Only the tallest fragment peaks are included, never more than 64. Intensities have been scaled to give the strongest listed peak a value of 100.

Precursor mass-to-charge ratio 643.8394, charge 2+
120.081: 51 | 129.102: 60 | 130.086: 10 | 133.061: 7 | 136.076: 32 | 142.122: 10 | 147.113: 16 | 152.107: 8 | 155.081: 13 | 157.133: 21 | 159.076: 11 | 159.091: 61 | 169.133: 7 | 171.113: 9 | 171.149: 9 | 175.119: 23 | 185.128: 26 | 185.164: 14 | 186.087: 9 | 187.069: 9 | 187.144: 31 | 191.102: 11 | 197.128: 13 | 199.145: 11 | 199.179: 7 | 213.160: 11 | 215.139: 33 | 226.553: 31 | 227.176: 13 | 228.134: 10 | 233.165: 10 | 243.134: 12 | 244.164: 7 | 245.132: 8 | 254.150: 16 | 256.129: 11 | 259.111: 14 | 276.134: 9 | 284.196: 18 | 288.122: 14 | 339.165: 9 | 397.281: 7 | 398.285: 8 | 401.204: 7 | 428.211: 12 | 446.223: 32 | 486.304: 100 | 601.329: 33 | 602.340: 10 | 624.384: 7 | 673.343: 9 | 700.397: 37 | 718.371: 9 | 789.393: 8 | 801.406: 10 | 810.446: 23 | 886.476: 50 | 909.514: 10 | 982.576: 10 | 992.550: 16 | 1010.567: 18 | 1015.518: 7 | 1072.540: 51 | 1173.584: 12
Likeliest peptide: LTGEWVDPITR
Confidence: very strong
PTMs: none
Elemental formula: C58H91N15O18
Mass error: -1.9 ppm
Intensity explained: 42%
Bond coverage: 8 of 10
Protein: GGDEF domain-containing protein (Ferpe_0755, H9UBI0)
Protein's organism: Fervidobacterium pennivorans
Observed mass: 1285.664 Da
Order taken from the database: P8-T10
Peak labels:
159.076,int(TG)
159.091,imm(W)
175.119,y1
187.069,int(GE)
187.144,a2
197.128,b2-H2O
215.139,b2
244.164,a3
254.150,b3-H2O
401.204,b4
486.304,y4
601.329,y5
700.397,y6
886.476,y7
1015.518,y8
1072.540,y9
1173.584,y10

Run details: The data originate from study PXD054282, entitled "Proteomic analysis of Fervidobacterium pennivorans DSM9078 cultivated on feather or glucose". The sample was obtained from Fervidobacterium pennivorans DSM 9078. Experimental condition: strain: DSM 9078; genome: CP003260. The proteins were cleaved with trypsin. The spectra were recorded on Orbitrap Exploris 480.